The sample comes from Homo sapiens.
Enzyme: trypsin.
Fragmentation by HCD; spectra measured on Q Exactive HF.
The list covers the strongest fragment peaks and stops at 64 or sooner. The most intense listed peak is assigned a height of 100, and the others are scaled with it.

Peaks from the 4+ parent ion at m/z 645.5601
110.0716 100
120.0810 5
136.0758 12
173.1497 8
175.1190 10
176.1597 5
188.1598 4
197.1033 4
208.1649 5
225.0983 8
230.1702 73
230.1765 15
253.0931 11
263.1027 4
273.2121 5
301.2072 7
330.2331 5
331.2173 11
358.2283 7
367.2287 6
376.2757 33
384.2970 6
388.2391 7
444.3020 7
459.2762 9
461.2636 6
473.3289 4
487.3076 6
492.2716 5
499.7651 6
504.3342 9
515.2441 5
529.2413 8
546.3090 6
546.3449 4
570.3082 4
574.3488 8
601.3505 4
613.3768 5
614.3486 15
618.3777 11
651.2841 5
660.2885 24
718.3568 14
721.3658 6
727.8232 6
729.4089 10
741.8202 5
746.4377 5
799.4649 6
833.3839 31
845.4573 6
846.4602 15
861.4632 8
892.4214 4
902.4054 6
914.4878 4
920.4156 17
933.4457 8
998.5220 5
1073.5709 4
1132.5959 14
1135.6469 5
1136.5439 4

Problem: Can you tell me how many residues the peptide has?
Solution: Residues: 19.

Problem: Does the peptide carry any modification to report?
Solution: Yes. The peptide carries the following: a TMT 6/10/11-plex tag on the N-terminus and a TMT 6/10/11-plex tag on K19.

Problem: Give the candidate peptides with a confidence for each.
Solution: [TMT6plex]-ASASGDDSHFDYVHDQNQK[TMT6plex]
Confidence: 0.99

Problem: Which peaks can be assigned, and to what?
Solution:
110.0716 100 imm(H)
120.0810 5 imm(F)
136.0758 12 imm(Y)
173.1497 8 unassigned
175.1190 10 unassigned
176.1597 5 unassigned
188.1598 4 unassigned
197.1033 4 SH-CO internal
208.1649 5 unassigned
225.0983 8 SH internal
230.1702 73 whole tag
230.1765 15 unassigned
253.0931 11 HD internal
263.1027 4 FD internal
273.2121 5 a1
301.2072 7 b1
330.2331 5 unassigned
331.2173 11 unassigned
358.2283 7 unassigned
367.2287 6 unassigned
376.2757 33 y1
384.2970 6 unassigned
388.2391 7 b2
444.3020 7 unassigned
459.2762 9 b3
461.2636 6 unassigned
473.3289 4 unassigned
487.3076 6 y2-NH3
492.2716 5 unassigned
499.7651 6 y6 2+
504.3342 9 y2
515.2441 5 unassigned
529.2413 8 b9 2+
546.3090 6 b4
546.3449 4 unassigned
570.3082 4 unassigned
574.3488 8 unassigned
601.3505 4 y3-NH3
613.3768 5 unassigned
614.3486 15 unassigned
618.3777 11 y3
651.2841 5 b11-H2O 2+
660.2885 24 b11 2+
718.3568 14 b6
721.3658 6 unassigned
727.8232 6 unassigned
729.4089 10 y4-NH3
741.8202 5 b12 2+
746.4377 5 y4
799.4649 6 unassigned
833.3839 31 b7
845.4573 6 unassigned
846.4602 15 unassigned
861.4632 8 y5
892.4214 4 a8
902.4054 6 b8-H2O
914.4878 4 unassigned
920.4156 17 b8
933.4457 8 unassigned
998.5220 5 y6
1073.5709 4 unassigned
1132.5959 14 unassigned
1135.6469 5 unassigned
1136.5439 4 unassigned

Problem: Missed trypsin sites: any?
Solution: None present.

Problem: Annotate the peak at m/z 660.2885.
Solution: The ion observed at m/z 660.2885 is b11 2+. It represents the first 11 residues (ASASGDDSHFD), charge 2+.

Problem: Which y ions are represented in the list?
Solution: y1, y2, y3, y4, y5 and y6.